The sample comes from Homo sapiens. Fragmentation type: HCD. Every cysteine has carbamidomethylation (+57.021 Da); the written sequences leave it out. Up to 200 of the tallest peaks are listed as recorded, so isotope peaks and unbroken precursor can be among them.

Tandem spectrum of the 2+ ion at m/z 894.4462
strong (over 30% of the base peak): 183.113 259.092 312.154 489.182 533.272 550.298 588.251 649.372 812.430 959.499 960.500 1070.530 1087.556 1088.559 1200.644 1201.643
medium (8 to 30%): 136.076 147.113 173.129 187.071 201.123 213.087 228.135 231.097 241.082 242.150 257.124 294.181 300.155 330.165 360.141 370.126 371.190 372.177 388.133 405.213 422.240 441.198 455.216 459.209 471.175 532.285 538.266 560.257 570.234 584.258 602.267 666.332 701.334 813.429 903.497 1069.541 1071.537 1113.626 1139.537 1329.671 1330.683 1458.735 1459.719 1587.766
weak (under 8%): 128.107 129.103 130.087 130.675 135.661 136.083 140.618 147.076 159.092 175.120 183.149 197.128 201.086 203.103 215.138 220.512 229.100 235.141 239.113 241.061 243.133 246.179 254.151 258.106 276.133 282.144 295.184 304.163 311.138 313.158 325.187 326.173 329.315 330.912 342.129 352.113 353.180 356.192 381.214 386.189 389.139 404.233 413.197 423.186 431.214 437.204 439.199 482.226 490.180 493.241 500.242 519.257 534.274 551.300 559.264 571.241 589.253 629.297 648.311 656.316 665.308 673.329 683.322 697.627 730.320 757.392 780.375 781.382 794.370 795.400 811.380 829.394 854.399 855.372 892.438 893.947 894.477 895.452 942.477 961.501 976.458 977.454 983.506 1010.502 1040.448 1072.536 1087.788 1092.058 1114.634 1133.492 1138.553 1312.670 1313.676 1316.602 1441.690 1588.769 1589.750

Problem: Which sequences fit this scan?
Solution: VTEEEIQFYVQQFK
Assignment confidence: 99%

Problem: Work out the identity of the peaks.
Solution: y(8) (1087.556), y(7) (959.499), y(6) (812.430), y(9) (1200.644), y(8)-17 (1070.530), y(5) (649.372), y(4) (550.298), int. TEEE (489.182), y(8) 13C (1088.559), int. EE (259.092), y(7) 13C (960.500), b(5) (588.251), y(4)-17 (533.272), b(3)-18 (312.154), b(2)-18 (183.113), y(9) 13C (1201.643), y(3) (422.240), b(4) (459.209), b(2) (201.123), y(8)-17 13C (1071.537), y(10) (1329.671), y(4)-18 (532.285), int. TE (231.097), int. EEE (388.133), y(2) (294.181), immonium Y (136.076), y(6) 13C (813.429), int. TEE (360.141), a(2) (173.129), int. EE-18 (241.082), y(11) (1458.735), y(10) 13C (1330.683), y(3)-17 (405.213), int. VQ (228.135), y(1) (147.113), y(12) (1587.766), int. EEE-18 (370.126), int. TE-18 (213.087), b(4)-18 (441.198), b(3) (330.165), a(5) (560.257), int. EIQ (371.190), b(9) (1139.537), int. EEI (372.177), int. QFYV (538.266), int. QQ (257.124), b(6) (701.334), int. IQ (242.150), y(7) 13C2 (961.501), int. EIQ-18 (353.180), y(6)-17 (795.400), y(12) 13C (1588.769), int. EI (243.133), y(1)-18 (129.103), int. TE-28 (203.103), y(4)-17 13C (534.274), int. YVQQ (519.257), y(11)-17 (1441.690), y(8)-17 13C2 (1072.536), y(10)-17 13C (1313.676), int. FY (311.138), int. VQQ (356.192), int. QF (276.133), b(7) (829.394), y(4) 13C (551.300), int. TEE-18 (342.129), y(10)-17 (1312.670), b(8) (976.458), b(8) 13C (977.454), y(7)-17 (942.477), b(7)-18 (811.380), b(6)-18 (683.322), y(1)-17 (130.087), a(4) (431.214), int. EEE 13C (389.139), int. QFY (439.199), b(5) 13C (589.253), b(3)-18 13C (313.158), y(2) 13C (295.184), int. EI-28 (215.138)

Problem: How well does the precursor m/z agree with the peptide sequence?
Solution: The mass error is 0.0 ppm, as the calculated m/z is 894.4462.

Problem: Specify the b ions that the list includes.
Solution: b2, b3, b4, b5, b6, b7, b8 and b9.

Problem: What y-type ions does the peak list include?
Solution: y1, y2, y3, y4, y5, y6, y7, y8, y9, y10, y11 and y12.

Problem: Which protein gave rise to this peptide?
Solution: Bifunctional epoxide hydrolase 2 (EPHX2, P34913), residues 442 to 455.